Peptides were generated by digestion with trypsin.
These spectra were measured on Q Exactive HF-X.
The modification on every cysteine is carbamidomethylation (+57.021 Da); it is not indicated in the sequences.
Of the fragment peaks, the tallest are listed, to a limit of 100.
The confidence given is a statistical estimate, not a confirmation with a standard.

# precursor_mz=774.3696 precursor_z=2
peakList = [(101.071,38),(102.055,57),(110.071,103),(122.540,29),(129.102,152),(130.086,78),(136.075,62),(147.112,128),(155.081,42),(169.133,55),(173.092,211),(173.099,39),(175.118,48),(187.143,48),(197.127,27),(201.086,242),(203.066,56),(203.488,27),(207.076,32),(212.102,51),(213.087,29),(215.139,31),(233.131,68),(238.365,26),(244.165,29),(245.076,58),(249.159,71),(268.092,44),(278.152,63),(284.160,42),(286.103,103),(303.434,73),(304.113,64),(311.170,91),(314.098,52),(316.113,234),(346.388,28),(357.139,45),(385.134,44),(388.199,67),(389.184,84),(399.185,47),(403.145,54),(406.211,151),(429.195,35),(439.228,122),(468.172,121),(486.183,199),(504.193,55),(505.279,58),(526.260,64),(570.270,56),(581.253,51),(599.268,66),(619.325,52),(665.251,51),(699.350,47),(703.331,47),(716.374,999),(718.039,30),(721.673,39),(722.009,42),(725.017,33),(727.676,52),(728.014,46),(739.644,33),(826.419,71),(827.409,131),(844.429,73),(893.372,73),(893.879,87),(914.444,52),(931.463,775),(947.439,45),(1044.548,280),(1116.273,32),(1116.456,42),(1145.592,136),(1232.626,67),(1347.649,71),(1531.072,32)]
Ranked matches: {"AEDSTISQPNVQMK": "99%"}
Modifications: none
Formula: C63H106N18O25S
Theoretical neutral mass: 1546.7297 Da
Share of listed intensity explained: 73%
Cleavages seen: 12 of 13
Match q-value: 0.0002
Stretches of unproven order: A1-E2
Interpreted peaks: 101.07 [imm(Q)] | 102.06 [imm(E)] | 129.10 [y(1)-H2O] | 130.09 [y(1)-NH3] | 147.11 [y(1)] | 173.09 [a(2)] | 187.14 [int. TI-CO] | 197.13 [int. TI-H2O] | 201.09 [b(2)] | 203.07 [int. DS] | 212.10 [int. PN] | 215.14 [int. TI] | 245.08 [int. ED] | 278.15 [y(2)] | 286.10 [int. DST-H2O] | 304.11 [int. DST] | 311.17 [int. PNV] | 316.11 [b(3)] | 385.13 [b(4)-H2O] | 388.20 [y(3)-H2O] | 389.18 [y(3)-NH3] | 403.15 [b(4)] | 406.21 [y(3)] | 439.23 [int. QPNV] | 486.18 [b(5)-H2O] | 504.19 [b(5)] | 505.28 [y(4)] | 570.27 [int. PNVQM] | 599.27 [b(6)-H2O] | 619.33 [y(5)] | 699.35 [y(6)-NH3] | 716.37 [y(6)] | 827.41 [y(7)-NH3] | 844.43 [y(7)] | 914.44 [y(8)-NH3] | 931.46 [y(8)] | 1044.55 [y(9)] | 1145.59 [y(10)] | 1232.63 [y(11)] | 1347.65 [y(12)]